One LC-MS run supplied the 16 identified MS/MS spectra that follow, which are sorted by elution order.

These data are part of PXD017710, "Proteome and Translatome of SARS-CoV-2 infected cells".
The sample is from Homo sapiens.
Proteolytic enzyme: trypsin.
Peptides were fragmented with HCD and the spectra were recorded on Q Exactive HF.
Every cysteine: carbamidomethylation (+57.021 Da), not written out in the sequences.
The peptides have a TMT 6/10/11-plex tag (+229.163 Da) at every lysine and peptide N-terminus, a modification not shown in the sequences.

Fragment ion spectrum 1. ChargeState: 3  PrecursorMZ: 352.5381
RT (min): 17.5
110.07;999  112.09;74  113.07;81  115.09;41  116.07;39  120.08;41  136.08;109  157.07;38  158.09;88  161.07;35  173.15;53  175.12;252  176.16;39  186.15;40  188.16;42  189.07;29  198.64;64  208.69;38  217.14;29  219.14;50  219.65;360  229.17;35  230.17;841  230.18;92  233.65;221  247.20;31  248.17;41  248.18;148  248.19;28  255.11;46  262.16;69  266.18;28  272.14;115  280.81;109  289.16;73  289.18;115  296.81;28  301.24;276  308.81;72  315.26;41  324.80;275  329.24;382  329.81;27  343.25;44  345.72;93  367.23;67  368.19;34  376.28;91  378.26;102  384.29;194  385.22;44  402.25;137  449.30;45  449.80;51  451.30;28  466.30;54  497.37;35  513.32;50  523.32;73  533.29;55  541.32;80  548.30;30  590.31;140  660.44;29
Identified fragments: 110.07 -> imm(H) | 230.17 -> tag ion | 329.24 -> b1 | 301.24 -> a1 | 175.12 -> y1 | 233.65 -> b2^2 | 590.31 -> y5 | 402.25 -> y3 | 272.14 -> y2-NH3 | 158.09 -> y1-NH3 | 112.09 -> imm(R-NH3) | 523.32 -> b3 | 289.16 -> y2 | 262.16 -> b3^2 | 533.29 -> y4 | 466.30 -> b2 | 385.22 -> y3-NH3 | 161.07 -> GM-CO internal | 189.07 -> GM internal
Potential peptides:
1. VHGMLNR (0.99)
Modifications: only the fixed ones
Bond coverage: 6 of 6
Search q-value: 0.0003
Organism: Homo sapiens

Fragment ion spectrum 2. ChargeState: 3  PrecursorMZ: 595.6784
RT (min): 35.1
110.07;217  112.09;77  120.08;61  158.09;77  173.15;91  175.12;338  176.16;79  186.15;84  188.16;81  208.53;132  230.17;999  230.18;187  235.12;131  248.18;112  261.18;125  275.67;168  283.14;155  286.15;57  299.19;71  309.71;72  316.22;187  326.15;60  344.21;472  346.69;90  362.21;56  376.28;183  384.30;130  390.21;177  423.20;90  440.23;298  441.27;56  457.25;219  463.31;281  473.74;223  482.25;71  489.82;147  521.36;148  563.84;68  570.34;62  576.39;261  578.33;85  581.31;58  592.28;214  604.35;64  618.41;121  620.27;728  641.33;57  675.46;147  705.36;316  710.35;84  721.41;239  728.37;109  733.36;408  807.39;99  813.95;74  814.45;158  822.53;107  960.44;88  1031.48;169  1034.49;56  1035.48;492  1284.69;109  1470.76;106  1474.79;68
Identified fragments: 230.17 -> tag ion | 344.21 -> b1 | 463.31 -> y2 | 576.39 -> y3 | 721.41 -> y10^2 | 473.74 -> b6-NH3^2 | 110.07 -> imm(H) | 316.22 -> a1 | 376.28 -> y1 | 489.82 -> y6^2 | 675.46 -> y4 | 822.53 -> y5 | 807.39 -> b5 | 346.69 -> b4^2 | 578.33 -> b3 | 112.09 -> imm(R-NH3) | 482.25 -> b6^2 | 604.35 -> y8^2 | 120.08 -> imm(F) | 441.27 -> b2
Potential peptides:
1. NPHNDRFVLSK (0.99)
Modifications: only the fixed ones
Bond coverage: 10 of 10
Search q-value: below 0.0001
Organism: Homo sapiens

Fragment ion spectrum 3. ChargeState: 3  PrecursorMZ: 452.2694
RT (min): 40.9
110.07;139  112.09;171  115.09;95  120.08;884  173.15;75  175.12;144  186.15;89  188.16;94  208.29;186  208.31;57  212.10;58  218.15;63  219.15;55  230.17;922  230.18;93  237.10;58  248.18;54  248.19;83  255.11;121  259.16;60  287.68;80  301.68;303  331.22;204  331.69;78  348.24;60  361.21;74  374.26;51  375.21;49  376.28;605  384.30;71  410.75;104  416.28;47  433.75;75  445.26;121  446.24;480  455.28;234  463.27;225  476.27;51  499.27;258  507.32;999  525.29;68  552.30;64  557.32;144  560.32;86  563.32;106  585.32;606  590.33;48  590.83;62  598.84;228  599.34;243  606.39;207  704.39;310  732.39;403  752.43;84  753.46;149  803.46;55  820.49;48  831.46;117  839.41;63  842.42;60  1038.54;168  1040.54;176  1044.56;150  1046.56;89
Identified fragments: 507.32 -> y2 | 230.17 -> tag ion | 120.08 -> imm(F) | 585.32 -> b3-NH3 | 376.28 -> y1 | 446.24 -> b2 | 732.39 -> b4-NH3 | 301.68 -> b3^2 | 455.28 -> y5^2 | 606.39 -> y3 | 331.22 -> b1 | 112.09 -> imm(R-NH3) | 753.46 -> y4 | 831.46 -> b5-NH3 | 375.21 -> b4^2
Potential peptides:
1. TDRFVMK (0.99)
Modifications: only the fixed ones
Bond coverage: 6 of 6
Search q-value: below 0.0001
Organism: Homo sapiens

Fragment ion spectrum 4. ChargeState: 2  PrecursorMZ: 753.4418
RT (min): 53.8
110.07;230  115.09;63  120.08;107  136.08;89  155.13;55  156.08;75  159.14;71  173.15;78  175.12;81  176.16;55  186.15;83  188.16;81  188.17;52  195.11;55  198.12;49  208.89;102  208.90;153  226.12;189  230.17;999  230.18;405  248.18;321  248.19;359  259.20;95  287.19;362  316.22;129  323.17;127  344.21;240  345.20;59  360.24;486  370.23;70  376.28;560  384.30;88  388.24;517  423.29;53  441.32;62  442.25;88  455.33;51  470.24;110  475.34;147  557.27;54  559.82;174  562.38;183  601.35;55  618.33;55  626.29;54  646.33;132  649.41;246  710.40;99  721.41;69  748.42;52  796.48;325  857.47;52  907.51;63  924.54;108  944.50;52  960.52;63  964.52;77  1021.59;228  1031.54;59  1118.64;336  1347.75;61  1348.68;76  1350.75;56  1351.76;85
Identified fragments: 230.17 -> tag ion | 376.28 -> y1 | 388.24 -> b2 | 360.24 -> a2 | 287.19 -> b1 | 1118.64 -> y8 | 796.48 -> y5 | 649.41 -> y4 | 1021.59 -> y7 | 226.12 -> PQ internal | 562.38 -> y3 | 559.82 -> y8^2 | 475.34 -> y2 | 323.17 -> PPQ internal | 470.24 -> PPQF internal | 924.54 -> y6 | 120.08 -> imm(F) | 710.40 -> b5 | 259.20 -> a1 | 370.23 -> b2-H2O | 907.51 -> y6-NH3 | 1031.54 -> b8 | 601.35 -> y9-H2O^2 | 195.11 -> PP internal | 557.27 -> PPQFS internal | 944.50 -> b7 | 857.47 -> b6 | 198.12 -> PQ-CO internal
Potential peptides:
1. GTPPQFSSVK (0.99)
Modifications: only the fixed ones
Bond coverage: 9 of 9
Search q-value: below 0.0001
Organism: Homo sapiens

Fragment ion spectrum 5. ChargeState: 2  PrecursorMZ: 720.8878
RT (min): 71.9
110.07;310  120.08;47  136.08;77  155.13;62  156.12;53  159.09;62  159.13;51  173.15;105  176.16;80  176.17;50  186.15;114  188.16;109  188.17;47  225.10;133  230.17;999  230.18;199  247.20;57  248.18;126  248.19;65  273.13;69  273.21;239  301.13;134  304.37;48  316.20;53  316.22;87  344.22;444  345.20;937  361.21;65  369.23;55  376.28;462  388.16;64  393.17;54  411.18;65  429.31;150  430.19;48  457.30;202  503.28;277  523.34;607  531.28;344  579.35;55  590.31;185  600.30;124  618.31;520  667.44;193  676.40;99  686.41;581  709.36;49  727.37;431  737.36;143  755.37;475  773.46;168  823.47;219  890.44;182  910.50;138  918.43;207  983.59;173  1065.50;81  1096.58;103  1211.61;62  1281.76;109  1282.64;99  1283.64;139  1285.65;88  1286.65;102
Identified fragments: 230.17 -> tag ion | 345.20 -> b1 | 523.34 -> y2 | 686.41 -> y3 | 618.31 -> b3 | 755.37 -> b4 | 376.28 -> y1 | 727.37 -> a4 | 531.28 -> b2 | 110.07 -> imm(H) | 503.28 -> a2 | 823.47 -> y4 | 918.43 -> b5 | 590.31 -> a3 | 890.44 -> a5 | 737.36 -> b4-H2O | 910.50 -> y5 | 301.13 -> HY internal | 225.10 -> SH internal | 600.30 -> b3-H2O | 1096.58 -> y6 | 1065.50 -> b6 | 136.08 -> imm(Y) | 273.13 -> HY-CO internal | 411.18 -> WSH internal | 388.16 -> SHY internal | 159.09 -> imm(W) | 393.17 -> WSH-H2O internal | 120.08 -> imm(F)
Potential peptides:
1. DWSHYFK (0.99)
Modifications: only the fixed ones
Bond coverage: 6 of 6
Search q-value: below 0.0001
Organism: Homo sapiens

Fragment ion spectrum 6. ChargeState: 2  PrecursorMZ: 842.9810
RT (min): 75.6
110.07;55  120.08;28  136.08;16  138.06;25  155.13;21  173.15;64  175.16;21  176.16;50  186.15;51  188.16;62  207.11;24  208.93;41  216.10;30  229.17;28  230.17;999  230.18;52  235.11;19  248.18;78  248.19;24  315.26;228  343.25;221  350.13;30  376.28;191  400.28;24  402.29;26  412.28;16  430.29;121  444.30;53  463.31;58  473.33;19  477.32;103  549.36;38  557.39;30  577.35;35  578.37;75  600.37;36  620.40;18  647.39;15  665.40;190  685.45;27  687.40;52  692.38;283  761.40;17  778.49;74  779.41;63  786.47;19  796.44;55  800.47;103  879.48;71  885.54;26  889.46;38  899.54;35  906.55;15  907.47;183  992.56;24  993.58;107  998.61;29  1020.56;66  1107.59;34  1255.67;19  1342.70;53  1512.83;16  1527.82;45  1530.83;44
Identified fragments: 230.17 -> tag ion | 692.38 -> b4 | 315.26 -> a1 | 343.25 -> b1 | 376.28 -> y1 | 665.40 -> y4 | 907.47 -> b6 | 430.29 -> b2 | 993.58 -> y7 | 477.32 -> y2 | 578.37 -> y3 | 778.49 -> y5 | 879.48 -> a6 | 1020.56 -> b7 | 779.41 -> b5 | 1342.70 -> y10 | 549.36 -> a3 | 889.46 -> b6-H2O | 577.35 -> b3 | 1107.59 -> b8 | 216.10 -> SQ internal | 350.13 -> SFD internal | 120.08 -> imm(F) | 402.29 -> a2 | 207.11 -> SF-CO internal | 992.56 -> a7 | 1255.67 -> y9 | 235.11 -> SF internal | 761.40 -> b5-H2O | 412.28 -> b2-H2O | 906.55 -> y6 | 647.39 -> y4-H2O
Potential peptides:
1. ISFDSQISTTK (0.99)
Modifications: only the fixed ones
Bond coverage: 10 of 10
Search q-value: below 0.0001
Organism: Homo sapiens
Apparently also in the isolation window: ITLQDVVSHSK (2+, m/z 843.01): 444.30 -> b2 | 463.31 -> y2 | 557.39 -> b3 | 600.37 -> y3 | 685.45 -> b4 | 687.40 -> y4 | 786.47 -> y5 | 800.47 -> b5 | 885.54 -> y6 | 899.54 -> b6 | 998.61 -> b7

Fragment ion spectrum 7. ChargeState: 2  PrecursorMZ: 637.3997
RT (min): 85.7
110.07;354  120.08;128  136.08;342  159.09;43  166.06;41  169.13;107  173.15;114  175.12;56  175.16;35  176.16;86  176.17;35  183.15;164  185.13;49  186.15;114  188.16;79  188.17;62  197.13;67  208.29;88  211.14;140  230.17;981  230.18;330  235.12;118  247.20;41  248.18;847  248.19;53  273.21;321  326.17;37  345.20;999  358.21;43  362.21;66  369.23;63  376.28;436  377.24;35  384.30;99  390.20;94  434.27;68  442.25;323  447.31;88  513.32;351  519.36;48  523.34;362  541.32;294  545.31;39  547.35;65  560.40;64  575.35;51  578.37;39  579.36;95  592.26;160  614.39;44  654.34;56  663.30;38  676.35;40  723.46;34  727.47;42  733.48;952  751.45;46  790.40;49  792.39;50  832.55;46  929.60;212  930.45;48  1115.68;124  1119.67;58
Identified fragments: 345.20 -> b1 | 230.17 -> tag ion | 733.48 -> y4 | 376.28 -> y1 | 523.34 -> y2 | 513.32 -> a3 | 442.25 -> b2 | 541.32 -> b3 | 929.60 -> y6 | 120.08 -> imm(F) | 751.45 -> b5 | 832.55 -> y5 | 358.21 -> PLF internal | 723.46 -> a5
Potential peptides:
1. DPVPLFK (0.98)
Modifications: only the fixed ones
Bond coverage: 5 of 6
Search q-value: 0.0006
Organism: Homo sapiens
Apparently also in the isolation window: DSIMNYFR (2+, m/z 637.82): 175.12 -> y1 | 545.31 -> b3 | 676.35 -> b4 | 790.40 -> b5 | 930.45 -> y7

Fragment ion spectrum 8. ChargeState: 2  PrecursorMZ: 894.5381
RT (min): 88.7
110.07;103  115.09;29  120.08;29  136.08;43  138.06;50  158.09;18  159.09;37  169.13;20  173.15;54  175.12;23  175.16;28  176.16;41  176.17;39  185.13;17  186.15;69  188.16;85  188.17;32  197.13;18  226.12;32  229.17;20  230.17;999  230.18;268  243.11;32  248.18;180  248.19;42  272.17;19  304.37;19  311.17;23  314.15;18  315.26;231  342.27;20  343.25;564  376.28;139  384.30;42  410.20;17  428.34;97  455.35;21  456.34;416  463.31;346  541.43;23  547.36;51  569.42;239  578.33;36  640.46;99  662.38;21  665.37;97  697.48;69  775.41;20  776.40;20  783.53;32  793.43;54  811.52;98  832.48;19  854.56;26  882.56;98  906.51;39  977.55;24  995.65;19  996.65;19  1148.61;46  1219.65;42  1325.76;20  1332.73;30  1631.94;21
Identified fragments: 230.17 -> tag ion | 343.25 -> b1 | 456.34 -> b2 | 463.31 -> y2 | 569.42 -> b3 | 315.26 -> a1 | 376.28 -> y1 | 640.46 -> b4 | 811.52 -> b6 | 882.56 -> b7 | 428.34 -> a2 | 665.37 -> y4 | 697.48 -> b5 | 793.43 -> y5 | 1148.61 -> y9 | 1219.65 -> y10 | 906.51 -> y6 | 578.33 -> y3 | 783.53 -> a6 | 243.11 -> AGN internal | 1332.73 -> y11 | 854.56 -> a7 | 977.55 -> y7 | 541.43 -> a3 | 776.40 -> y5-NH3 | 775.41 -> y5-H2O | 1325.76 -> b11 | 996.65 -> b8 M+1 | 995.65 -> b8 | 314.15 -> AGNA internal | 185.13 -> LA internal
Potential peptides:
1. LILAGNALQSDSK (0.99)
Modifications: only the fixed ones
Bond coverage: 12 of 12
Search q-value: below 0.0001
Organism: Homo sapiens

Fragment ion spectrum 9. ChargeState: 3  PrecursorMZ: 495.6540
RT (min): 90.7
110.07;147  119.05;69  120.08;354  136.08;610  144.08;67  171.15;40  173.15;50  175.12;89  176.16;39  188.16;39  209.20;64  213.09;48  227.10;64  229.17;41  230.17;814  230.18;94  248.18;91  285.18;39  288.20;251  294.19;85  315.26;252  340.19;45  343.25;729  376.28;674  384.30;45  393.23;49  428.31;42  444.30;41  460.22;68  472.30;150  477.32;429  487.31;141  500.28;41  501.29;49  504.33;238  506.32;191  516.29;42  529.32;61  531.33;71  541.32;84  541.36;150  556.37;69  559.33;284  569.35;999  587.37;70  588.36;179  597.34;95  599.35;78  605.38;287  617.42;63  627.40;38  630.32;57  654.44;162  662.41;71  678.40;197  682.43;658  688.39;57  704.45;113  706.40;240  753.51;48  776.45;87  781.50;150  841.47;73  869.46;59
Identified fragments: 569.35 -> b3 | 230.17 -> tag ion | 343.25 -> b1 | 376.28 -> y1 | 682.43 -> b4 | 477.32 -> y2 | 605.38 -> y3 | 315.26 -> a1 | 588.36 -> y3-NH3 | 654.44 -> a4 | 541.36 -> a3 | 781.50 -> b5 | 704.45 -> y4 | 294.19 -> y3-H2O^2 | 587.37 -> y3-H2O | 227.10 -> PE internal | 753.51 -> a5 | 340.19 -> PEI internal
Potential peptides:
1. LPEIVVQTK (0.99)
Modifications: only the fixed ones
Bond coverage: 7 of 8
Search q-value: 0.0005
Organism: Homo sapiens
Apparently also in the isolation window: IYVGNLPPDIR (3+, m/z 495.96): 175.12 -> y1 | 288.20 -> y2 | 500.28 -> y4 | 506.32 -> b2 | 597.34 -> y5 | 662.41 -> b4 | 776.45 -> b5

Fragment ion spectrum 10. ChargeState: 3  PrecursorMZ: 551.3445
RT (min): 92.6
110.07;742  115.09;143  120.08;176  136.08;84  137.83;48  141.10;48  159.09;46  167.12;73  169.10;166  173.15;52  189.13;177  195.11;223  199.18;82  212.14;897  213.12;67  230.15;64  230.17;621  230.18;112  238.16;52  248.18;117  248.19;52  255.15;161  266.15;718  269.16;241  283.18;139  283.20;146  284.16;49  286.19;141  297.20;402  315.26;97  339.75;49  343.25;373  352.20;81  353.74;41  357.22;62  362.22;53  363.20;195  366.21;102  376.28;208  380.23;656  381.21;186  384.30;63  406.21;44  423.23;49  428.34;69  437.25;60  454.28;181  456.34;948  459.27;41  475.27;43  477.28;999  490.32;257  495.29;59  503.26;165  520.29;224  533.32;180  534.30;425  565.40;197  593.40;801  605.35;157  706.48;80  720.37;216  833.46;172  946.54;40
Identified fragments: 456.34 -> b2 | 593.40 -> b3 | 110.07 -> imm(H) | 230.17 -> tag ion | 297.20 -> b3^2 | 343.25 -> b1 | 490.32 -> y2 | 720.37 -> y4 | 376.28 -> y1 | 565.40 -> a3 | 833.46 -> y5 | 605.35 -> y3 | 315.26 -> a1 | 706.48 -> b4 | 428.34 -> a2 | 353.74 -> b4^2 | 946.54 -> y6
Potential peptides:
1. LLHIIIDDNK (0.99)
Modifications: only the fixed ones
Bond coverage: 9 of 9
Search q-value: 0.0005
Organism: Homo sapiens

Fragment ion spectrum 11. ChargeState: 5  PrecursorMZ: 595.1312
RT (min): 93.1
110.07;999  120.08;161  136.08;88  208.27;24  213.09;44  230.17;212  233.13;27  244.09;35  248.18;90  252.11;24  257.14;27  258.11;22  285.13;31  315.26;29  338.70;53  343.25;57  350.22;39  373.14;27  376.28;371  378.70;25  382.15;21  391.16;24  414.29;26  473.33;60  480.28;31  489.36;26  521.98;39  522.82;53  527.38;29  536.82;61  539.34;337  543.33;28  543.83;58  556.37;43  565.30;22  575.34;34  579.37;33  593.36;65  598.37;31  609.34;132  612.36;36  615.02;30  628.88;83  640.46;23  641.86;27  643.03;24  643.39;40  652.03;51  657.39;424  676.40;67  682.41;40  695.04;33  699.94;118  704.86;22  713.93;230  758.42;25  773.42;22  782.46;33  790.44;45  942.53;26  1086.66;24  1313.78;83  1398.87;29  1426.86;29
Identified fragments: 110.07 -> imm(H) | 657.39 -> b10^2 | 376.28 -> y1 | 539.34 -> y2 | 713.93 -> b11^2 | 230.17 -> tag ion | 120.08 -> imm(F) | 609.34 -> b14^3 | 136.08 -> imm(Y) | 628.88 -> b9^2 | 1313.78 -> b10 | 676.40 -> y3 | 593.36 -> b8^2 | 536.82 -> b7^2 | 343.25 -> b1 | 338.70 -> y3^2 | 652.03 -> b15^3 | 790.44 -> y4 | 682.41 -> b4-NH3 | 350.22 -> b4^2 | 521.98 -> b12^3 | 244.09 -> DQ internal | 695.04 -> b16^3 | 782.46 -> b12^2 | 285.13 -> HF internal | 480.28 -> b6^2 | 1398.87 -> a11 | 1426.86 -> b11 | 315.26 -> a1 | 543.33 -> b3 | 257.14 -> HF-CO internal | 373.14 -> DQE internal | 414.29 -> b2 | 942.53 -> b6-NH3 | 391.16 -> FDQ internal | 252.11 -> NH internal | 704.86 -> y9^2 | 258.11 -> QE internal | 565.30 -> y7-NH3^2 | 773.42 -> y4-NH3
Potential peptides:
1. LAERPYIIAGLHFDQEVNHYK (0.99)
Modifications: only the fixed ones
Bond coverage: 18 of 20
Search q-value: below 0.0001
Organism: Homo sapiens

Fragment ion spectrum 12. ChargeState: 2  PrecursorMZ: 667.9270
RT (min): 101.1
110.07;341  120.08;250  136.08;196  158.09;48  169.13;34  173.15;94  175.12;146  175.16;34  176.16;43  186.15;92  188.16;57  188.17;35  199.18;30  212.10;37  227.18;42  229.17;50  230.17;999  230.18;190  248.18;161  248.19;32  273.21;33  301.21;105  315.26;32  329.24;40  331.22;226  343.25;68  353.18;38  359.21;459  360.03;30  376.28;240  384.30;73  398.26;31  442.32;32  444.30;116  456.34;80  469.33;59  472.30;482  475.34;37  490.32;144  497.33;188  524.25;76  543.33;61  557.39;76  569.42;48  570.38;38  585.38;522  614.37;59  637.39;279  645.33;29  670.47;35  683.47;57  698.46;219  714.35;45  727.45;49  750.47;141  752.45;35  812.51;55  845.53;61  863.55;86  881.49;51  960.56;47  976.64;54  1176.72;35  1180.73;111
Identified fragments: 230.17 -> tag ion | 585.38 -> b3 | 472.30 -> b2 | 359.21 -> b1 | 637.39 -> y3 | 120.08 -> imm(F) | 376.28 -> y1 | 331.22 -> a1 | 698.46 -> b4 | 490.32 -> y2 | 750.47 -> y4 | 444.30 -> a2 | 863.55 -> y5 | 557.39 -> a3 | 845.53 -> b5 | 976.64 -> y6 | 227.18 -> LL internal | 670.47 -> a4 | 199.18 -> LL-CO internal
Potential peptides:
1. ELLIFNK (0.99)
Modifications: only the fixed ones
Bond coverage: 6 of 6
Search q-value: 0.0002
Organism: Homo sapiens

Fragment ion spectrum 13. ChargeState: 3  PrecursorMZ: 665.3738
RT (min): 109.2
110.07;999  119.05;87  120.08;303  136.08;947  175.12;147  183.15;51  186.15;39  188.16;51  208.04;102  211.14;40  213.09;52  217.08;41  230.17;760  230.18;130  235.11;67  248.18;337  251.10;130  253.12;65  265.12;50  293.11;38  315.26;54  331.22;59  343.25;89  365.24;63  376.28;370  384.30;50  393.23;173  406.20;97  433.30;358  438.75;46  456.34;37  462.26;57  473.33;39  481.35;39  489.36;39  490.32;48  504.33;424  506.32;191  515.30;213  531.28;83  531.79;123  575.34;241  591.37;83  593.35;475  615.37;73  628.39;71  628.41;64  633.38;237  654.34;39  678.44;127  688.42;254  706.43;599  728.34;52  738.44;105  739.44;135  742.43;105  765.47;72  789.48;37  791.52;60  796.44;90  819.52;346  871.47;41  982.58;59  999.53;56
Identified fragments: 110.07 -> imm(H) | 230.17 -> tag ion | 515.30 -> b3 | 175.12 -> y1 | 742.43 -> b5 | 343.25 -> b1 | 765.47 -> y6 | 628.39 -> b4 | 628.41 -> y5 | 999.53 -> b8 | 315.26 -> a1 | 871.47 -> b6
Potential peptides:
1. LGDLNEAGMVHNLLIR (0.90)
Modifications: only the fixed ones
Bond coverage: 9 of 15
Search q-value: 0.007
Organism: Homo sapiens
Apparently also in the isolation window: YISLIYTNYEAGK (3+, m/z 665.04): 376.28 -> y1 | 433.30 -> y2 | 504.33 -> y3 | 506.32 -> b2 | 593.35 -> b3 | 633.38 -> y4 | 706.43 -> b4 | 796.44 -> y5 | 819.52 -> b5 | 982.58 -> b6

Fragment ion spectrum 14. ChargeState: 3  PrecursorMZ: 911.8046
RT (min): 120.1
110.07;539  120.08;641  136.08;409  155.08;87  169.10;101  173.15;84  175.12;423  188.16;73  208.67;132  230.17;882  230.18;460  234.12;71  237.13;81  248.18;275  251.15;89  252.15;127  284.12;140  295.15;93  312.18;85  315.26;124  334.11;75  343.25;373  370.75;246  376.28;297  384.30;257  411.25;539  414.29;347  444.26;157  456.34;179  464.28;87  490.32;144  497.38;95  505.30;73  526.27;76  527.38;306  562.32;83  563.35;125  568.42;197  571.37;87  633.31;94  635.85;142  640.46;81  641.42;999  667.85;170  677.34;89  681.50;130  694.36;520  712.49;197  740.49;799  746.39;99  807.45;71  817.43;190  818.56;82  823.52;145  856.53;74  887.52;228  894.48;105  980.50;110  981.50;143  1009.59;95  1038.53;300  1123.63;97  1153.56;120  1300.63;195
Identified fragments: 641.42 -> b4 | 230.17 -> tag ion | 740.49 -> b5 | 120.08 -> imm(F) | 110.07 -> imm(H) | 411.25 -> y3 | 694.36 -> y6 | 175.12 -> y1 | 343.25 -> b1 | 414.29 -> b2 | 527.38 -> b3 | 1038.53 -> y10 | 887.52 -> b6 | 712.49 -> a5 | 1300.63 -> y12 | 823.52 -> b6-CH4SO | 981.50 -> y9 | 284.12 -> PAD internal | 315.26 -> a1 | 1153.56 -> y11 | 894.48 -> y8 | 169.10 -> PA internal | 1123.63 -> b9-CH4SO | 1009.59 -> b8-CH4SO | 295.15 -> y2-NH3 | 677.34 -> y6-NH3 | 312.18 -> y2 | 237.13 -> VH internal | 526.27 -> y4 | 334.11 -> M(+15.99)AD internal | 807.45 -> y7
Potential peptides:
1. LALNVM(+15.99)ADNFVFDGSSLPADVHR (0.99)
Modifications: oxidation on M6
Bond coverage: 17 of 22
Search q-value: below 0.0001
Organism: Homo sapiens

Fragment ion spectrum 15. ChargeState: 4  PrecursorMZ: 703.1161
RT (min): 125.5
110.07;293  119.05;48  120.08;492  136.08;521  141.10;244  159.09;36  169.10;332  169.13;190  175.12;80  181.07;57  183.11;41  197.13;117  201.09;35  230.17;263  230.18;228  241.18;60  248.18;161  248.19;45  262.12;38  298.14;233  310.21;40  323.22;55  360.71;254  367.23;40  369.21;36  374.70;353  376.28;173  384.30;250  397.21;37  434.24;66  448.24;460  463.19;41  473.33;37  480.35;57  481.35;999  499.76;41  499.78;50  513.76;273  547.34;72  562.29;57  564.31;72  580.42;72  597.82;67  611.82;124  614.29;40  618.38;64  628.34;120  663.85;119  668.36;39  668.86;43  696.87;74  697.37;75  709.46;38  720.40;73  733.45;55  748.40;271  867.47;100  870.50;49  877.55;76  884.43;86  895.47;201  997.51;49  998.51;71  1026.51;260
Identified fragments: 136.08 -> imm(Y) | 120.08 -> imm(F) | 110.07 -> imm(H) | 230.17 -> tag ion | 628.34 -> b8^2 | 663.85 -> b9^2 | 884.43 -> y7 | 175.12 -> y1 | 564.31 -> b7^2 | 733.45 -> b4 | 499.78 -> b6^2 | 870.50 -> b5 | 997.51 -> y8 | 614.29 -> y4
Potential peptides:
1. LINYHQEQAVNCLLGNVFYER (0.99)
Modifications: only the fixed ones
Bond coverage: 10 of 20
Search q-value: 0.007
Organism: Homo sapiens

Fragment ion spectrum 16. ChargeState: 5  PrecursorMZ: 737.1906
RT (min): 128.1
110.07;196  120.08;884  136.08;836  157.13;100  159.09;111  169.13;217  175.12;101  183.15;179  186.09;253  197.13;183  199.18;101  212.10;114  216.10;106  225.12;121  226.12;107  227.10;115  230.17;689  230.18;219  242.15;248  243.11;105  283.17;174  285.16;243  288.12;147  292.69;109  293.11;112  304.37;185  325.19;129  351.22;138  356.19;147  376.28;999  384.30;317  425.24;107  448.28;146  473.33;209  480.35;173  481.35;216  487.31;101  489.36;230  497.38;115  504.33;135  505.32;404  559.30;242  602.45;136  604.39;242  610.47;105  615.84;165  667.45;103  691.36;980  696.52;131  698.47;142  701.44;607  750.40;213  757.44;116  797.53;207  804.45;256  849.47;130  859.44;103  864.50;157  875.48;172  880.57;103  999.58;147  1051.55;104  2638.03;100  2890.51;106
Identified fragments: 376.28 -> y1 | 691.36 -> b5 | 120.08 -> imm(F) | 136.08 -> imm(Y) | 230.17 -> tag ion | 701.44 -> y4 | 505.32 -> y2 | 804.45 -> b6 | 186.09 -> AN internal | 242.15 -> QL internal | 604.39 -> y3 | 169.13 -> PV-CO internal | 197.13 -> PV internal | 875.48 -> b7 | 864.50 -> y5 | 288.12 -> ATD internal | 356.19 -> NQL internal | 448.28 -> b2 | 351.22 -> y4^2 | 293.11 -> EY internal | 216.10 -> NT internal | 243.11 -> NQ internal | 487.31 -> y2-H2O
Potential peptides:
1. AFAGDIANQLATDAVQILGGNGFNTEYPVEK (0.90)
Modifications: only the fixed ones
Bond coverage: 9 of 30
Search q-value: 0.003
Organism: Homo sapiens